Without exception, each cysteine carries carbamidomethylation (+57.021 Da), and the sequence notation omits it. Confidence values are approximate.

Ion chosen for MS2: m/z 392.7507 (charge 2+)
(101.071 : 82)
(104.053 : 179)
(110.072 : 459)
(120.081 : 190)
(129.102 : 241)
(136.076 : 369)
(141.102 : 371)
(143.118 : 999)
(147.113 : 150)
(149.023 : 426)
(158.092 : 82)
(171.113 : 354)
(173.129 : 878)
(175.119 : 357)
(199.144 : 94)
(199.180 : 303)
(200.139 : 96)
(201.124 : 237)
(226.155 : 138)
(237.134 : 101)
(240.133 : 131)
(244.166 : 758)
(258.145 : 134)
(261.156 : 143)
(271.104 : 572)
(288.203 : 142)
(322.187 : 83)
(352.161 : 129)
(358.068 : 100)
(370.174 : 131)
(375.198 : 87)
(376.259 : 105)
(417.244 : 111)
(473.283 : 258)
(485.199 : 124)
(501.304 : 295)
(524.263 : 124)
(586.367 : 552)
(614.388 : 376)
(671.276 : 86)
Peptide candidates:
1) AVIGSLPK - firm, 98%
Modified residues: none
Theoretical neutral mass: 783.4854 Da
Mass error: +1.8 ppm
Explained intensity: 34%
Protein: ATP-grasp domain-containing protein (CHLRE_13g582800v5, A0A2K3D0I5)
Position in protein: 131-138
Residues whose order the peaks leave open: A1-V2, G4-L6
Peak assignments: 143.118 = a2; 244.166 = y2; 614.388 = y6; 171.113 = b2; 501.304 = y5; 129.102 = y1-H2O; 147.113 = y1; 226.155 = y2-H2O; 258.145 = internal IGS; 240.133 = internal IGS-H2O

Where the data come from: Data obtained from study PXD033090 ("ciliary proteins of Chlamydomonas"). The specimen is from Chlamydomonas reinhardtii. Sample details: strain: 21gr (CC-1690, mt+); genotype: wild type; material: cilia. Peptides were generated by digestion with trypsin. The measurements used Q Exactive HF as the mass spectrometer and HCD for fragmentation.